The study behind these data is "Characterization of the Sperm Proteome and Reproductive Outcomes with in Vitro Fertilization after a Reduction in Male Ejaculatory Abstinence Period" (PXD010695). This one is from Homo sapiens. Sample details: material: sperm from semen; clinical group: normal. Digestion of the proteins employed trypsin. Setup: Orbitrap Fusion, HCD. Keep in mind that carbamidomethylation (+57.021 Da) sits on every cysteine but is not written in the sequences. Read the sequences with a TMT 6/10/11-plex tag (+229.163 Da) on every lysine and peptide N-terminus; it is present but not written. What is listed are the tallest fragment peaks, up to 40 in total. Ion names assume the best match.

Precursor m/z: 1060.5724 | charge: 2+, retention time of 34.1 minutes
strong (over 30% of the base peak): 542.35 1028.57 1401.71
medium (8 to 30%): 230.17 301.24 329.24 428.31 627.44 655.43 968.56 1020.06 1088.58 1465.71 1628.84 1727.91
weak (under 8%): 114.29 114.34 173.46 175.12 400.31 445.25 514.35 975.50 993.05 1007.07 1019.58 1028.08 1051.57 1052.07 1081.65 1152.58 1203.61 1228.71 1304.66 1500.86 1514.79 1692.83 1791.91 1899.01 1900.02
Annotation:
175.12	y1 +R
445.25	y4 +NVG
1152.58	y10
1465.71	y13 +PTD
1692.83	y15 +NL
1791.91	y16 +V
329.24	b1 +V
428.31	b2 +V
542.35	b3 +N
655.43	b4 +L
968.56	b7 +PTD
1081.65	b8 +L
1228.71	b9 +F
975.50	y9-CH4SO
1088.58	y10-CH4SO
1203.61	y11-CH4SO
1304.66	y12-CH4SO
1401.71	y13-CH4SO
1514.79	y14-CH4SO
1628.84	y15-CH4SO
1727.91	y16-CH4SO
301.24	a1
400.31	a2
514.35	a3
627.44	a4
1028.57	precursor-CH4SO++
1051.57	precursor-H2O++
1052.07	precursor-NH3++
230.17	cleaved tag
Putative IDs: {"VVNLPTDLFNSVM(ox)NVGR": "99%"}
Monoisotopic mass: 2119.1299 Da; Mass error: +0.2 ppm; Intensity explained: 88%; Bond coverage: 9 of 16; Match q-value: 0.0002; Order taken from the database: P5-D7, N10-M13, N14-G16